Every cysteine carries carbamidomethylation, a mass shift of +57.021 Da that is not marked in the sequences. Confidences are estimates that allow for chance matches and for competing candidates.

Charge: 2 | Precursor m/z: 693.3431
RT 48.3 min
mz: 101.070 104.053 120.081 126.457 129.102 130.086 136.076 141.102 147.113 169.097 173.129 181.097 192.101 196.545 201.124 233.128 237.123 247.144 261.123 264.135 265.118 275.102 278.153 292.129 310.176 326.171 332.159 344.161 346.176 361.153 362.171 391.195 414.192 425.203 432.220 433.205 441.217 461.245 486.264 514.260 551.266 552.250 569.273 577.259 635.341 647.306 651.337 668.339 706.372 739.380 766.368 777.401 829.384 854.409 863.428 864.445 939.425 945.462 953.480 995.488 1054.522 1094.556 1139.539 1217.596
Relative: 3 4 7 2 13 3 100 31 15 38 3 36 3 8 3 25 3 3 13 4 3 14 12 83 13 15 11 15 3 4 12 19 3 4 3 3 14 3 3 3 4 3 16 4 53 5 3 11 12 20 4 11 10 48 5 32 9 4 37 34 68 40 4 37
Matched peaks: 147.11: y1, 310.18: y2, 425.20: y3, 635.34: y5, 706.37: y6, 777.40: y7, 864.45: y8, 995.49: y9, 1094.56: y10, 292.13: b2, 391.20: b3, 129.10: y1-18, 130.09: y1-17, 275.10: b2-17, 264.14: a2, 141.10: int(AP-28), 169.10: int(AP), 326.17: int(PLD), 361.15: int(MSAA), 101.07: Q immonium, 104.05: M immonium, 136.08: Y immonium
Best match: YQVMSAAPLDYK (high)
PTMs: none
Molecular formula: C63H96N14O19S
Mass error: +1.4 ppm
Share of listed intensity explained: 53%
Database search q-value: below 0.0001
Protein match: Replication protein A subunit (SMACR_03113, A0A8S9A2D6)
Organism: Sordaria macrospora
Residues whose order the peaks leave open: Y1-Q2, P8-L9

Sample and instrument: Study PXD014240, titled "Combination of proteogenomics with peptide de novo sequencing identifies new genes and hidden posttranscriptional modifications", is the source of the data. Biological source: Sordaria macrospora. Experimental condition: strain: R19027 (wild type); genotype: wild type; genome: PRJNA391581; material: mycelium; time: 7 days; medium: BMM liquid medium; method: trypsin digestion, pH 8. Proteolysis: trypsin.